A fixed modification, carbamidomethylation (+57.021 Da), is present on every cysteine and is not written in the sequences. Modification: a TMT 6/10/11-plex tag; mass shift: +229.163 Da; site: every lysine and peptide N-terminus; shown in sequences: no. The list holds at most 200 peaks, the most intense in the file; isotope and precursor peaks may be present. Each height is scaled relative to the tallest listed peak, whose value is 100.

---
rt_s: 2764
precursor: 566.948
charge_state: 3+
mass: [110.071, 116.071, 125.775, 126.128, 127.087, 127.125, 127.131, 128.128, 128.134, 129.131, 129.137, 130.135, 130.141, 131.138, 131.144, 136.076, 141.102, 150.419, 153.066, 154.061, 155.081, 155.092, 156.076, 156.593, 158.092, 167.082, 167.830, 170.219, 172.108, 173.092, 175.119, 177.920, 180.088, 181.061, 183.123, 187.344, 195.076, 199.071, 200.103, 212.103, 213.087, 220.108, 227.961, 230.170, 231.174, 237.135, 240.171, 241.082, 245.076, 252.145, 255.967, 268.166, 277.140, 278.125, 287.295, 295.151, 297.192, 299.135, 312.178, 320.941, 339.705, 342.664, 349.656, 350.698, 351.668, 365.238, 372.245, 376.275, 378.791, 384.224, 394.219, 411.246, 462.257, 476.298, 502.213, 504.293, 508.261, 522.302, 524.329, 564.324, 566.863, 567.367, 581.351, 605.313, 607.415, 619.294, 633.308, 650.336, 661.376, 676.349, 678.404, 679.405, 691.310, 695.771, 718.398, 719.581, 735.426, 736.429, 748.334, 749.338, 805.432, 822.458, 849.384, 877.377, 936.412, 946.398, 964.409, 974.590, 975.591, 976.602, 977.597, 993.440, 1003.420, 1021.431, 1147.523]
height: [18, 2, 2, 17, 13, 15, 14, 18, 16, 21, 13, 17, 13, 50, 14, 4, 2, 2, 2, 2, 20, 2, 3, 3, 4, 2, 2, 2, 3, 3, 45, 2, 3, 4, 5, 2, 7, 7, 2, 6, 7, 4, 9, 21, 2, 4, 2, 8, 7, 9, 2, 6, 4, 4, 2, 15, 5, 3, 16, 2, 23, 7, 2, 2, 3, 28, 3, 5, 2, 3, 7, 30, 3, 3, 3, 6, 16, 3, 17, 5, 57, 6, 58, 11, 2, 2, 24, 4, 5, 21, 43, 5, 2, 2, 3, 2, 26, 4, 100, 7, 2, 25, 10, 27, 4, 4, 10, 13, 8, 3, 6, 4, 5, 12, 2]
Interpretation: Q(-17.03)EYDESGPGIVHR (likely)
Observed mass: 1697.822 Da
Ions assigned: 110.07 (imm(H)) | 126.13 (reporter ion) | 127.09 (int. GP-28) | 127.13 (reporter ion) | 127.13 (reporter ion) | 128.13 (reporter ion) | 128.13 (reporter ion) | 129.13 (reporter ion) | 129.14 (reporter ion) | 130.14 (reporter ion) | 130.14 (reporter ion) | 131.14 (reporter ion) | 131.14 (reporter ion) | 136.08 (imm(Y)) | 155.08 (int. GP) | 156.59 (y2(2+)) | 158.09 (y1-17) | 175.12 (y1) | 212.10 (int. GPG) | 230.17 (intact tag) | 231.17 (intact tag M+1) | 237.14 (int. VH) | 245.08 (int. DE) | 268.17 (int. PGI) | 295.15 (y2-17) | 299.14 (int. SGPG) | 312.18 (y2) | 339.71 (y6(2+)) | 394.22 (y3-17) | 411.25 (y3) | 504.29 (int. PGIVH) | 524.33 (y4) | 564.32 (y5-17) | 581.35 (y5) | 605.31 (a3) | 633.31 (b3) | 661.38 (y6-17) | 678.40 (y6) | 679.41 (y6 M+1) | 718.40 (y7-17) | 735.43 (y7) | 736.43 (y7 M+1) | 748.33 (b4) | 749.34 (b4 M+1) | 805.43 (y8-17) | 822.46 (y8) | 849.38 (a5) | 877.38 (b5) | 936.41 (a6) | 946.40 (b6-18) | 964.41 (b6) | 993.44 (a7) | 1003.42 (b7-18) | 1021.43 (b7)

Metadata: The analysed material came from Drosophila melanogaster. Recorded for this sample: material: embryos; time: 18-24 h after egg laying; extract: anti-HA immunoprecipitation; mixed conditions: BRWD3-HA IP and Oregon-R control IP, 3 replicates each. The proteins were cleaved with trypsin. MS instrument: Orbitrap Fusion | fragmentation: HCD.